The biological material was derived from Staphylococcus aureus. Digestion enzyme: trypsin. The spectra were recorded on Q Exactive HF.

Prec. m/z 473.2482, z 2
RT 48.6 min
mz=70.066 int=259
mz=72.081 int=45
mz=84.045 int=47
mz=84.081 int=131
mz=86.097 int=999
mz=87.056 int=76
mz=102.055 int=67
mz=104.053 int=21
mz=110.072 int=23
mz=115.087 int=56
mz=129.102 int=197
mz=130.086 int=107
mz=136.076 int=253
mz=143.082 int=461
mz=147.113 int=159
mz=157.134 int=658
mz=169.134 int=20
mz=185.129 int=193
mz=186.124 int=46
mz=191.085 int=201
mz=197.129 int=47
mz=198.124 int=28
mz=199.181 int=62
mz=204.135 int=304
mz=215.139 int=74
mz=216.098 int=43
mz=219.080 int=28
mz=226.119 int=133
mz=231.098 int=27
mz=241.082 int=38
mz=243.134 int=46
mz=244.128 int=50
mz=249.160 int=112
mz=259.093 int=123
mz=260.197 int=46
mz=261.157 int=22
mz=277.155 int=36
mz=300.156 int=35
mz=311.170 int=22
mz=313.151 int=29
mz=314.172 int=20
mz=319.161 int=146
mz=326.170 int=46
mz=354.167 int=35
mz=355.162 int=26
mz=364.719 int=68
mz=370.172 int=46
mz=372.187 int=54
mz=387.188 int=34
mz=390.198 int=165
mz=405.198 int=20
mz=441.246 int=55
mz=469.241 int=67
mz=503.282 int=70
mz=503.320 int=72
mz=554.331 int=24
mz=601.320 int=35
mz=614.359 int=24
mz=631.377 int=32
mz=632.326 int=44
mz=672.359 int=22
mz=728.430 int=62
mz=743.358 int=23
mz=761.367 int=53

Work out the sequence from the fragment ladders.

The precursor sits at m/z 473.2482 with charge 2+, so the neutral mass is 944.482 Da.

y ions: C-terminus first, starting mass water plus a proton (19.018):
y1 147.113: +128.095 = K
y2 204.135: +57.022 = G
y3 319.161: +115.026 = D
y4 390.198: +71.037 = A
y5 503.282: +113.084 = L/I
y6 632.326: +129.044 = E
y7 761.367: +129.041 = E
MH+ - last y ion: 184.12 = a gap, perhaps A + L/I

b ions, from the N-terminus, starting at a proton (1.007):
b2 185.129: +184.122 = a gap, perhaps A + L/I
b3 314.172: +129.043 = E

What the steps support is [184.122]EELADGK; they leave the rest open. I and L are not distinguished.

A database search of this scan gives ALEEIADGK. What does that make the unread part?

184.122 Da is AL, whose residues add up to 184.121.
The whole peptide comes to 944.481 Da, against 944.482 measured.

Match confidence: high
Peak annotations:
m/z 147.113: y1+
m/z 204.135: y2+
m/z 319.161: y3+
m/z 390.198: y4+
m/z 503.282: y5+
m/z 632.326: y6+
m/z 761.367: y7+
m/z 185.129: b2+
m/z 314.172: b3+
m/z 129.102: y1-H2O+
m/z 130.086: y1-NH3+
m/z 186.124: y2-H2O+
m/z 372.187: y4-H2O+
m/z 743.358: y7-H2O+
m/z 157.134: a2+
m/z 215.139: internal-LE-CO
m/z 231.098: internal-EE-CO
m/z 241.082: internal-EE-H2O
m/z 243.134: internal-LE
m/z 259.093: internal-EE
m/z 300.156: internal-IAD
m/z 84.045: immonium E-H2O
m/z 84.081: immonium K-NH3
m/z 86.097: immonium L/I
m/z 102.055: immonium E